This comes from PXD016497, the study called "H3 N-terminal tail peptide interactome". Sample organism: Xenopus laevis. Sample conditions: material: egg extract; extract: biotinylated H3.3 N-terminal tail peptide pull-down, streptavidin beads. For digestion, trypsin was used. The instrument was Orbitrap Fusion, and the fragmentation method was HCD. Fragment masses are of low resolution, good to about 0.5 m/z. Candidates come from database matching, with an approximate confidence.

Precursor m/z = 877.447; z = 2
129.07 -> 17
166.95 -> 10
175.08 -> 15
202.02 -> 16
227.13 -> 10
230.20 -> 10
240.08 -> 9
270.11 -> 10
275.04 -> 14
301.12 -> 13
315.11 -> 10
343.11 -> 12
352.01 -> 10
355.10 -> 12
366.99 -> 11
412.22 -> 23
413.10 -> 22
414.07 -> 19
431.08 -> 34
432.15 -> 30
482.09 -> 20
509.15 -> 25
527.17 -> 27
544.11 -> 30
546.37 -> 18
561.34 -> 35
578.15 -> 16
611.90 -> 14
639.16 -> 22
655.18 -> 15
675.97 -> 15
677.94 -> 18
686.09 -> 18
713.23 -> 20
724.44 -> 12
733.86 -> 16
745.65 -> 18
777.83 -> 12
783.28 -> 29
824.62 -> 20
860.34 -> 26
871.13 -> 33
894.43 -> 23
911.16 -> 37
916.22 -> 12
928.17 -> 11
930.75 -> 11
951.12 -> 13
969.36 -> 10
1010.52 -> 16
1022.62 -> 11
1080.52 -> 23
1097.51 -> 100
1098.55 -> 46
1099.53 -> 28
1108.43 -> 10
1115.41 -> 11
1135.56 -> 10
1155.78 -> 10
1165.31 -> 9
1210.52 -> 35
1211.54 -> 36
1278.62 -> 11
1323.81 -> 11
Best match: SNNDLISVQNGSLHQK
Conf.: 0.99
Mods: none
Formula: C72H120N24O27
Matched intensity: 37%
Bond coverage: 9 of 15
Observed mass: 1752.879 Da
Order not fixed by the main ion series: S1-N2, N3-D4, N10-L13, Q15-K16
What each peak is: 275.04 [y2] | 412.22 [y3] | 783.28 [y7] | 911.16 [y8] | 1010.52 [y9] | 1097.51 [y10] | 1210.52 [y11] | 202.02 [b2] | 431.08 [b4] | 544.11 [b5] | 527.17 [b5-NH3] | 639.16 [b6-H2O] | 1211.54 [b12-H2O] | 1098.55 [y10 13C]